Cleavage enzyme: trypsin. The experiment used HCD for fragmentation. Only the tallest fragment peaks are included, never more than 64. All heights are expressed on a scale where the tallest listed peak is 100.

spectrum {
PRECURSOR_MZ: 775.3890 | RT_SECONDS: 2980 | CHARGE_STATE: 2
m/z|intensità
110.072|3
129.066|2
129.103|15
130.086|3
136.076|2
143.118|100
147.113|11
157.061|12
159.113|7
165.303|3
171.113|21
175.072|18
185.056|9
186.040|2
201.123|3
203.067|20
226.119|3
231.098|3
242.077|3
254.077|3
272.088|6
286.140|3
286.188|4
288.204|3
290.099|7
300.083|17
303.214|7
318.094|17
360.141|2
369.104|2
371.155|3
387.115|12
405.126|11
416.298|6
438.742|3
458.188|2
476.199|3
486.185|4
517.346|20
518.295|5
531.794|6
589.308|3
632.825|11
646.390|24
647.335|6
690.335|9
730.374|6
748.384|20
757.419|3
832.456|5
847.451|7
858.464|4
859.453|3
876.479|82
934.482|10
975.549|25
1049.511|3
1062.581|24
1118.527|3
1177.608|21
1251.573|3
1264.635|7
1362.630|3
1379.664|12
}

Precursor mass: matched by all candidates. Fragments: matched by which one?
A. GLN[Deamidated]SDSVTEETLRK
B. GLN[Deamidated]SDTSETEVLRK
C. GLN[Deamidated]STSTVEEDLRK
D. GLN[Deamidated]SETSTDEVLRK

The answer is A.

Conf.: 99%
Assigned peaks:
- 143.118: a2
- 876.479: y7
- 975.549: y8
- 1062.581: y9
- 646.390: y5
- 171.113: b2
- 1177.608: y10
- 203.067: int(N[Deamidated]S)
- 517.346: y4
- 175.072: int(N[Deamidated]S-CO)
- 318.094: int(N[Deamidated]SD)
- 300.083: int(N[Deamidated]SD-H2O)
- 129.103: y1-H2O
- 1379.664: y12
- 632.825: y11^2
- 147.113: y1
- 405.126: int(N[Deamidated]SDS)
- 690.335: y12^2
- 185.056: int(N[Deamidated]S-H2O)
- 303.214: y2
- 290.099: int(SDS)
- 1264.635: y11
- 531.794: y9^2
- 272.088: int(SDS-H2O)
- 416.298: y3
- 858.464: y7-H2O
- 286.188: y2-NH3
- 201.123: int(VT)
- 130.086: y1-NH3
- 438.742: y7^2
- 757.419: y6-H2O
- 231.098: int(TE)
- 859.453: y7-NH3
- 1362.630: y12-NH3
- 286.140: b3
- 589.308: y10^2
- 360.141: int(TEE)